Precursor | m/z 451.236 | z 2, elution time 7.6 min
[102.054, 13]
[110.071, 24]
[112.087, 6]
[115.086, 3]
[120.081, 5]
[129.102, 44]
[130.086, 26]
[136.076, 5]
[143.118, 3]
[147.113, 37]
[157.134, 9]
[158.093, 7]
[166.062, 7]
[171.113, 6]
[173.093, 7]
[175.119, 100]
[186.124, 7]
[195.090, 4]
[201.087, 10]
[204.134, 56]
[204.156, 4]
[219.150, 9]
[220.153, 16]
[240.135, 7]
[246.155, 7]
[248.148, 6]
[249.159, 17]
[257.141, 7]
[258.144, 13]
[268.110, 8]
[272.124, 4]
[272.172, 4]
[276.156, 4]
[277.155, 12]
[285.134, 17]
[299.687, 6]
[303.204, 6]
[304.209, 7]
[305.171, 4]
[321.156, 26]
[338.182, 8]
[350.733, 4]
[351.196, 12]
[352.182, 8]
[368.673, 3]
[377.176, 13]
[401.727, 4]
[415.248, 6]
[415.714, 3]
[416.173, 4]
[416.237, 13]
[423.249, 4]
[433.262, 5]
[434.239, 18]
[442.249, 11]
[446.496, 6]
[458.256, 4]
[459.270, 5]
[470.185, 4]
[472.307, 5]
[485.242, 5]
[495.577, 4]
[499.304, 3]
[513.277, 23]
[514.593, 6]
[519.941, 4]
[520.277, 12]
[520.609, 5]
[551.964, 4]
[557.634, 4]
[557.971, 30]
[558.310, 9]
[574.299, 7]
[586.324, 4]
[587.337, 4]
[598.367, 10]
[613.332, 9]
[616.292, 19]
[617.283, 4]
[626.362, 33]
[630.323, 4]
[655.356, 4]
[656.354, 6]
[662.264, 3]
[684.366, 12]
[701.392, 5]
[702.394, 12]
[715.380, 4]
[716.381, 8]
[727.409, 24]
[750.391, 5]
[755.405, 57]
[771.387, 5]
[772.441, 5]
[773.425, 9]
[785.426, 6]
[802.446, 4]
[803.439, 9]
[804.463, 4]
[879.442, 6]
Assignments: 102.054 is E immonium, 112.087 is R-17 immonium, 158.093 is y1-17, 173.093 is a2, 175.119 is y1, 201.087 is b2, 272.124 is b3, 272.172 is y2, 351.196 is y6^2, 415.714 is y7^2, 499.304 is y4, 613.332 is y5-17, 684.366 is y6-17, 701.392 is y6
ID: AEAMARPR, probability 98%
Formula: C36H64N14O11S
Theoretical neutral mass: 900.4600 Da
Intensity explained: 18%
Backbone bonds with an ion: 6 of 7
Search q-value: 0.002
Source protein: phosphoglycolate phosphatase (Amuc_1462, B2UL11)
Location: 275-282
Taxon: Akkermansia muciniphila
Measured neutral mass: 900.457 Da

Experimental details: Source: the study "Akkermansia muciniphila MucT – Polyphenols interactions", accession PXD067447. The origin of the sample is Akkermansia muciniphila ATCC BAA-835. Cell pellets lysed by sonication in Tris buffer, proteins reduced, alkylated and trypsin digested; peptides analysed by nanoLC-MS/MS on an nLC1000 with an Orbitrap Exploris 480. Sample conditions: strain: MucT (ATCC BAA-835); material: cells; medium: basal medium; treatment: vehicle control; time: 21 h. Enzymatic digestion was performed using trypsin. MS2 spectra: HCD, acquired on Orbitrap Exploris 480.